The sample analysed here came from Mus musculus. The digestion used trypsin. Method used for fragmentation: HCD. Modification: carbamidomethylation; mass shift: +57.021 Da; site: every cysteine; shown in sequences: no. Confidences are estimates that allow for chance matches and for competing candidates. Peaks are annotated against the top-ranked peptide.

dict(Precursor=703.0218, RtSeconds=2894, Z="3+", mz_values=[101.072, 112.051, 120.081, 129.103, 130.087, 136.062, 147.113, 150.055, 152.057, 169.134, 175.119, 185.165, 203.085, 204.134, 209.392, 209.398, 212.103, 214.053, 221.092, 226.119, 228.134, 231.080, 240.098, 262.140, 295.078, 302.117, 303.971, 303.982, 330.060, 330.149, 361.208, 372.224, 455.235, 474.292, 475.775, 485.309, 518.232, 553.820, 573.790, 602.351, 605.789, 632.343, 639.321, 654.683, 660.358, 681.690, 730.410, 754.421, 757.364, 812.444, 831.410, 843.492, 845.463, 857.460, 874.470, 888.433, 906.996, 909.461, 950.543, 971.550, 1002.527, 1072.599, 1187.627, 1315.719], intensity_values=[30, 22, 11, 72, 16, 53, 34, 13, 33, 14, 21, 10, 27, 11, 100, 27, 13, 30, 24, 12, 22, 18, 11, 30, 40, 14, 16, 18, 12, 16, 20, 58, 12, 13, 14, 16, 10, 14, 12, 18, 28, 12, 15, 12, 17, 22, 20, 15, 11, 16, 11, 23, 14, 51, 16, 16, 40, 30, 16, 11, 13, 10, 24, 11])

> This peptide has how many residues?
18 amino acid residues.

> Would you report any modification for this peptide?
Yes, it is modified: oxidation on M1 and oxidation on M2.

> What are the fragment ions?
imm. Q	101.072
y1-H2O	129.103
y1-NH3	130.087
y1	147.113
b2-CH4SO	231.080
y2	262.140
b2	295.078
b3-CH4SO	330.149
y3	361.208
y4	474.292
b9++	518.232
y5	602.351
parent-CH4SO+++	681.690
y6	730.410
y7	843.492
y15++	857.460
y16++	906.996
y8	971.550
y9	1072.599
y10	1187.627
y11	1315.719

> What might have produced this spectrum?
M[+15.9949]M[+15.9949]VGNNLKDTQLQQIVDK
Posterior probability: 0.99

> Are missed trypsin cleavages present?
Yes; the enzyme missed 1, after K8.

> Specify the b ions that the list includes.
b2 and b9.

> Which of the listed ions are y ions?
y1, y2, y3, y4, y5, y6, y7, y8, y9, y10, y11, y15 and y16.